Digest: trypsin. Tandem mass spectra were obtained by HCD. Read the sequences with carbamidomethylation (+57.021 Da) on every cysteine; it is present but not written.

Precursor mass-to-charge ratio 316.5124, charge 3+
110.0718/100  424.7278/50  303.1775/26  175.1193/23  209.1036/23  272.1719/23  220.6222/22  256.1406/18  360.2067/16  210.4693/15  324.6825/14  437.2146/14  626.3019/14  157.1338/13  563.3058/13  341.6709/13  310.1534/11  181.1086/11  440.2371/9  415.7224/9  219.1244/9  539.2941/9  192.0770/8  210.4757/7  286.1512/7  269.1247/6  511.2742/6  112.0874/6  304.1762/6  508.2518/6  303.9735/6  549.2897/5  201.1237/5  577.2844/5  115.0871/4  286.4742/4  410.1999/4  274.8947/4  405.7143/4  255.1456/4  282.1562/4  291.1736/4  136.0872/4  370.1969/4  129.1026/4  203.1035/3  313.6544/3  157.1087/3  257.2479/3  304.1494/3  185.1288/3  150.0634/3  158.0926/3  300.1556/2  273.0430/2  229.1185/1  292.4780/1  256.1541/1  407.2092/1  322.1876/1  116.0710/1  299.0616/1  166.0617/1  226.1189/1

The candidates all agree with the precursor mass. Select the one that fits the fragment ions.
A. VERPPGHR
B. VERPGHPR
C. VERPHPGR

B - VERPGHPR. Totals of matched b and y ions: 6 for A, 8 for B and 6 for C.

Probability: 99%
Labelled peaks: 175.1193 (y1 +R) | 272.1719 (y2 +P) | 563.3058 (y5 +PGH) | 282.1562 (y5++) | 360.2067 (y6++ +R) | 424.7278 (y7++ +E) | 229.1185 (b2 +VE) | 539.2941 (b5 +RPG) | 157.1087 (y1-H2O) | 158.0926 (y1-NH3) | 255.1456 (y2-NH3) | 415.7224 (y7-H2O++) | 201.1237 (a2) | 286.1512 (int ER) | 110.0718 (H immonium) | 112.0874 (R-NH3 immonium)